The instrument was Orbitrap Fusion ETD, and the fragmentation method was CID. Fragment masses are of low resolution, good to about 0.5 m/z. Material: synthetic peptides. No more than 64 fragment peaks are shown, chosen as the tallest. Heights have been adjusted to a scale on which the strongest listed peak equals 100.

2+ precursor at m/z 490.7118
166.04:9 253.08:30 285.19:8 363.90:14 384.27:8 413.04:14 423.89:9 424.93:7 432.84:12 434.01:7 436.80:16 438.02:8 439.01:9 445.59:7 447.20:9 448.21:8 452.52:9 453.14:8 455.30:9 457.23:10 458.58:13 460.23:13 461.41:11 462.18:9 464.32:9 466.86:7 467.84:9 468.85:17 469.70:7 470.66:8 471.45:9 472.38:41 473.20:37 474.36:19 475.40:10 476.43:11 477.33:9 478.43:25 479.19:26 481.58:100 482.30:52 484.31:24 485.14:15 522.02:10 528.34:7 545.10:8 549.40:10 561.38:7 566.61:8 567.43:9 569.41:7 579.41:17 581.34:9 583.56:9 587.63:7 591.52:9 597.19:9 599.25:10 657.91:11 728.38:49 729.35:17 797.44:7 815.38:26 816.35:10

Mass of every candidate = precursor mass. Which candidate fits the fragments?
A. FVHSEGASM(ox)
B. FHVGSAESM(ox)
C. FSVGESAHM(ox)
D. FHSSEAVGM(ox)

B, peptide FHVGSAESM(ox).

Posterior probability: 0.99
Annotation:
y1 166.04
y2 253.08
b2 285.19
b3 384.27
y4 453.14
parent-18^2 481.58
b5 528.34
b6-18 581.34
y6 597.19
b6 599.25
b7 728.38
b7+i 729.35
b8-18 797.44
b8 815.38
b8+i 816.35